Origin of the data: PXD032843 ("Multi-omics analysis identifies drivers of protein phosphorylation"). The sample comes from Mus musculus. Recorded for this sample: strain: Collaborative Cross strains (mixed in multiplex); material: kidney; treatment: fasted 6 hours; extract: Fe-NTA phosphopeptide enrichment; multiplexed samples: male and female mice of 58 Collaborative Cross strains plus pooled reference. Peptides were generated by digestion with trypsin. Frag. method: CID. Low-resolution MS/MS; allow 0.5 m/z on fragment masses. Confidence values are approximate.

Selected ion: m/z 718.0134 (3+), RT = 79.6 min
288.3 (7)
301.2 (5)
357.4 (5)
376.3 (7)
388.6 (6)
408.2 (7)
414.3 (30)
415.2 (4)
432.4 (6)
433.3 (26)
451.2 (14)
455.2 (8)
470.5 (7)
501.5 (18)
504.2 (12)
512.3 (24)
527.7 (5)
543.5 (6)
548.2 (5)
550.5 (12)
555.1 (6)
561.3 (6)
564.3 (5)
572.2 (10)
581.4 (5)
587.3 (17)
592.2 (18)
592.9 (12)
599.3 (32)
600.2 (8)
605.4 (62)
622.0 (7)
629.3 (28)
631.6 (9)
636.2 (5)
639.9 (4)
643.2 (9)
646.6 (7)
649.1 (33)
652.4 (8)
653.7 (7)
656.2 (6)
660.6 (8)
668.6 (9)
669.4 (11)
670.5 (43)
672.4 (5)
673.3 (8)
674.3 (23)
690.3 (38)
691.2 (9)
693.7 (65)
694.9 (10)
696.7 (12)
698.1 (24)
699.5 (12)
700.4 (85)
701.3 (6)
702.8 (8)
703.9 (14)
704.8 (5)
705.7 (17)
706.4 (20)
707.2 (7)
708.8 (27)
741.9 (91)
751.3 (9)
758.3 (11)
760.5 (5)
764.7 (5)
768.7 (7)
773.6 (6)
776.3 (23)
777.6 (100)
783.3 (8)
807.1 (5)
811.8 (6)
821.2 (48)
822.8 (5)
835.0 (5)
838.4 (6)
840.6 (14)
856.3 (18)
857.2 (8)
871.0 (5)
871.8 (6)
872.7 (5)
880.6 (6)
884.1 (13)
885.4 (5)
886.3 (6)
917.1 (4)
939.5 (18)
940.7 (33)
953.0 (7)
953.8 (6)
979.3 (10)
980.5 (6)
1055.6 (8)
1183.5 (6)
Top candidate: [TMTpro]-QPVFYDELDAASGS[Phospho]LR (fairly high, 95%)
Error: -1.2 ppm
Share of listed intensity explained: 44%
Protein match: Pleckstrin homology domain-containing family A member 6 (Plekha6, Q7TQG1)
Order not shown by the fragments: P2-V3, D6-E7, L15-R16
Peak annotations: 288.3 is y2 +LR | 455.2 is y3 +S[Phospho] | 599.3 is y5 +SG | 670.5 is y6 +A | 856.3 is y8 +DA | 433.3 is b1 +[TMTpro]-Q | 629.3 is b3 +PV | 776.3 is b4 +F | 939.5 is b5 +Y | 1183.5 is b7 +DE | 649.1 is b8++ +L | 706.4 is b9++ +D | 741.9 is b10++ +A | 777.6 is b11++ +A | 821.2 is b12++ +S | 357.4 is y3-H3PO4 | 414.3 is y4-H3PO4 | 572.2 is y6-H3PO4 | 652.4 is y6-H2O | 840.6 is b13-H2O++ | 884.1 is b14-H3PO4++ | 940.7 is b15-H3PO4++ | 512.3 is y4 or b2-H2O | 758.3 is y8-H3PO4 or b4-H2O | 415.2 is y4-H3PO4 isotope | 600.2 is y5 isotope | 857.2 is y8 isotope